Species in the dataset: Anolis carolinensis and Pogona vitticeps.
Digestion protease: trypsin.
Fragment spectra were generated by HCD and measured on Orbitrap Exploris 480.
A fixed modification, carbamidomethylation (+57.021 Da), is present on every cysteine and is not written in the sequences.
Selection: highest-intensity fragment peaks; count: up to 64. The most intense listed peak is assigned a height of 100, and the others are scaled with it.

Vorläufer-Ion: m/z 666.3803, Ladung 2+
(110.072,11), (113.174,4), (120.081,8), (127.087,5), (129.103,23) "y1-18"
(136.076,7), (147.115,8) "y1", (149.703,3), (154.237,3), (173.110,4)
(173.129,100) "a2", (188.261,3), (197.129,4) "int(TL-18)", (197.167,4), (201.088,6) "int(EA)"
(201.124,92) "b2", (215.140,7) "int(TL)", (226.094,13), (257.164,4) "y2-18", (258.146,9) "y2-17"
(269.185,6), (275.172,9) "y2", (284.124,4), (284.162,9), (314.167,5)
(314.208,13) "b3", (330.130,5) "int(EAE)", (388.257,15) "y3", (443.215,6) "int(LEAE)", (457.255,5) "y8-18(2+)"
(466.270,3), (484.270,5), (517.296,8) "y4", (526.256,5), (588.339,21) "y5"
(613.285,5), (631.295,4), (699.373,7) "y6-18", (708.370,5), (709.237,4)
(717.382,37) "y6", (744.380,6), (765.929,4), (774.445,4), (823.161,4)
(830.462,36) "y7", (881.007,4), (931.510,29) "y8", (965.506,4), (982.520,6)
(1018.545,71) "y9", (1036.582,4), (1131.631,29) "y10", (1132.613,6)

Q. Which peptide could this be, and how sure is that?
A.
1. SLLSTLEAELQK (prob. 0.99)

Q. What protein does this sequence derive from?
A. Desmoplakin isoform X1 (DSP, A0ABM5GAM5, Pogona vitticeps), residues 849 to 860.

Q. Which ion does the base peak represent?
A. Assignment for m/z 173.129: a2, i.e. the first 2 residues (SL), charge 1+, minus CO.

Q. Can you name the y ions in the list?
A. y1, y2, y3, y4, y5, y6, y7, y8, y9 and y10.